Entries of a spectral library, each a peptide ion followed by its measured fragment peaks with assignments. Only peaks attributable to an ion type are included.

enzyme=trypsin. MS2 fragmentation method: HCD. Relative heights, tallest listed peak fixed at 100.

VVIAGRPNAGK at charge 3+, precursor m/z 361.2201
- {84.081, 26} <imm(K-NH3)>
- {86.097, 100} <imm(L/I)>
- {129.102, 25} <y1-H2O>
- {130.087, 14} <y1-NH3>
- {147.113, 16} <y1>
- {157.134, 8} <IA-CO internal>
- {171.149, 41} <a2>
- {185.129, 4} <IA internal>
- {199.144, 11} <b2>
- {204.134, 6} <y2>
- {285.167, 6} <AGR internal>
- {385.717, 18} <y8(2+)>
- {442.259, 9} <y9(2+)>
- {486.265, 4} <y5>
- {699.389, 10} <y7>
- {753.402, 3} <y8-NH3>
- {770.427, 27} <y8>
P(correct): 99%